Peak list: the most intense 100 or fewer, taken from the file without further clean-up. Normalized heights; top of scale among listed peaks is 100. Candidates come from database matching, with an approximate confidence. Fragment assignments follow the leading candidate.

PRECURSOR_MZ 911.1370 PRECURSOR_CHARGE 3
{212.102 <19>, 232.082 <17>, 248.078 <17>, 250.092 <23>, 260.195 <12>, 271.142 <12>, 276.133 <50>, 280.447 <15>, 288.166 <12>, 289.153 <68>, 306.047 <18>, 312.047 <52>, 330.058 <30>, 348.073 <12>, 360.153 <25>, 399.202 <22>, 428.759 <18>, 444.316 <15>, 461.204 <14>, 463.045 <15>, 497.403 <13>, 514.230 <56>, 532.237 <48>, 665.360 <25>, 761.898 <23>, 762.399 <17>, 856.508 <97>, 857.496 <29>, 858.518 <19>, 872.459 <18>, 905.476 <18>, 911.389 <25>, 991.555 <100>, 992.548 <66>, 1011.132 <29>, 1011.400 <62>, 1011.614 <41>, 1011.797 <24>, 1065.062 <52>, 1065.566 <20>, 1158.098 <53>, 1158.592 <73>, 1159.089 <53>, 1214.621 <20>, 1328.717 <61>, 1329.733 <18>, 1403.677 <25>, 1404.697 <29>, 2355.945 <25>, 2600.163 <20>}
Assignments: 260.195 y2 +LK, 444.316 y4 +AI, 856.508 y8, 428.759 y8 2+, 1328.717 y12, 1065.062 y19 2+, 1158.098 y21 2+ +DA, 289.153 b2 +[+27.9949]-IF, 532.237 b4 +QD, 1403.677 b12, 271.142 b2-H2O, 399.202 b3-H2O, 514.230 b4-H2O, 212.102 internal PN, 276.133 internal FQ, 1065.566 y19 2+ 13C, 1158.592 y21 2+ 13C, 1159.089 y21 2+ 13C2
Best match: [+27.9949]-IFQDASDTLRVEPNFNPDTVAILK
Assignment confidence: less likely

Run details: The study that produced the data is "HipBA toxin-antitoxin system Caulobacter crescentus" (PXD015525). The sample derives from Caulobacter vibrioides NA1000. The study examines three hipBA toxin-antitoxin modules in Caulobacter crescentus and their role in antibiotic persistence and phosphorylation of aminoacyl-tRNA synthetases. These runs are an initial phosphoproteome of unstressed wild-type NA1000 in exponential growth, analysed as strong cation exchange fractions enriched for phosphopeptides. Sample conditions: strain: NA1000; material: cells; genotype: wild type; time: exponential phase; medium: PYE; extract: SCX fraction, IMAC phosphopeptide enrichment. Proteins were cut into peptides with trypsin. Instrument and fragmentation method: Q Exactive, HCD.